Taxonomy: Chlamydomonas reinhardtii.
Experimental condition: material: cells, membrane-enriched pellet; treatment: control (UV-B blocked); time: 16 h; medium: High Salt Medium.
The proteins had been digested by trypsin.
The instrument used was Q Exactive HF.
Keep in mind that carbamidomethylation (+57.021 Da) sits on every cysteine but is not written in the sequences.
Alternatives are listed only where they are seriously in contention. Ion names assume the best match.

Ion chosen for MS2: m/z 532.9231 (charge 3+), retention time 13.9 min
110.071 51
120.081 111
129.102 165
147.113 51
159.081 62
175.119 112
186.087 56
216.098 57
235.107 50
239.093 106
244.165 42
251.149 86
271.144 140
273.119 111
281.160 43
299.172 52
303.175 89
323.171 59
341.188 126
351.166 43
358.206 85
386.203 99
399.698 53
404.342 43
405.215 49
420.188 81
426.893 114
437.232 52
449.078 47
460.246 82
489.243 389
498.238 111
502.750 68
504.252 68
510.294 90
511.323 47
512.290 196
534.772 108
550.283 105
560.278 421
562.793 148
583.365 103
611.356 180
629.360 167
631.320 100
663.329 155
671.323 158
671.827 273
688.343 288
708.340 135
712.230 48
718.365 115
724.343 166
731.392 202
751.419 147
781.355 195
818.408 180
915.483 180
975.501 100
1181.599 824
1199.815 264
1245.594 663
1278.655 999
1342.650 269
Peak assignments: 175.119 -> y1, 303.175 -> y3, 489.243 -> y5, 560.278 -> y6, 688.343 -> y7, 251.149 -> b2, 437.232 -> b3, 724.343 -> b6, 781.355 -> b7, 671.323 -> y7-NH3, 399.698 -> y8-H2O²⁺, 110.071 -> H immonium
Leading candidate: LHWDTAGQQAGEAGR (prob. 0.99)
Error: +2.1 ppm
Bond coverage: 9 of 14
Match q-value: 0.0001